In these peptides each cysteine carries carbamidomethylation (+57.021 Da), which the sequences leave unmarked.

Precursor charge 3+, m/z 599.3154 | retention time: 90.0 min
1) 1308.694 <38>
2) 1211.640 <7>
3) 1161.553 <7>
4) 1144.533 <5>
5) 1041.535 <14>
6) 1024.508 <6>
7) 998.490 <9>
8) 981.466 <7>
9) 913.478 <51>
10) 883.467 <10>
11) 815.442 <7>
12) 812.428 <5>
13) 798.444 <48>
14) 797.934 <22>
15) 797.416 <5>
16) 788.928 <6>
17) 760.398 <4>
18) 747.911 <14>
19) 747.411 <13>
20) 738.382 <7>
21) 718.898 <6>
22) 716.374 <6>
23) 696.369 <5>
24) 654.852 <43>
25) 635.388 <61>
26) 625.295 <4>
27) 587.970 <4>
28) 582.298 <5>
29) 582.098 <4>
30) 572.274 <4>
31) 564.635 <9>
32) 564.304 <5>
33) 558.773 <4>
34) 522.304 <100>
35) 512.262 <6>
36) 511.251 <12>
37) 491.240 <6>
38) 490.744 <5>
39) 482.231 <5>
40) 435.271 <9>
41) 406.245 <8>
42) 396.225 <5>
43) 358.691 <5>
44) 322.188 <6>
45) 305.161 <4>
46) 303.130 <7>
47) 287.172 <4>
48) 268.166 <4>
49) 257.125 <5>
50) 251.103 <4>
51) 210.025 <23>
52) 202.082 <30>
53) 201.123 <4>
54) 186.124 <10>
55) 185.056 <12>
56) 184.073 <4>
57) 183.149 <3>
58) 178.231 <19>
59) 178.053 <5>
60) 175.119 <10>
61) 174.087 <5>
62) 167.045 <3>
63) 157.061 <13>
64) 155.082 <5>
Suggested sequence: SNTGKPGLQDYISLFR - 0.99
Modifications: none | Formula: C80H126N22O25 | Share of listed intensity explained: 80% | Observed mass: 1794.924 Da | Residues whose order the peaks leave open: S1-N2, G7-L8
Explained peaks: {"175.119": "y1", "322.188": "y2", "435.271": "y3", "522.304": "y4", "635.388": "y5", "798.444": "y6", "913.478": "y7", "1041.535": "y8", "1211.640": "y10", "1308.694": "y11", "654.852": "y11++", "718.898": "y12++", "747.411": "y13++", "797.934": "y14++", "202.082": "b2", "303.130": "b3", "883.467": "b9", "998.490": "b10", "1161.553": "b11", "305.161": "y2-NH3", "1024.508": "y8-NH3", "512.262": "y8-H2O++", "788.928": "y14-H2O++", "184.073": "b2-H2O", "185.056": "b2-NH3", "625.295": "b7-NH3", "738.382": "b8-NH3", "981.466": "b10-NH3", "490.744": "b10-H2O++", "491.240": "b10-NH3++", "1144.533": "b11-NH3", "572.274": "b11-H2O++", "174.087": "a2", "155.082": "int PG", "186.124": "int GK", "201.123": "int IS", "268.166": "int PGL", "287.172": "int TGK", "396.225": "int PGLQ", "511.251": "int PGLQD", "747.911": "y13++ 13C"}

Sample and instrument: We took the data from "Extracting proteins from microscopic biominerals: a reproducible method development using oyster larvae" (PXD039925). Sample source (organism): Magallana hongkongensis. Method development for extracting proteins from microscopic biominerals, using the larval shells of the Hong Kong oyster. Shell proteins were extracted and analysed by bottom-up proteomics to establish a reproducible workflow. Sample details: material: larval shell; time: larva. The digestion used trypsin. Mass spectrometer: Orbitrap Fusion Lumos. Fragmentation method: HCD.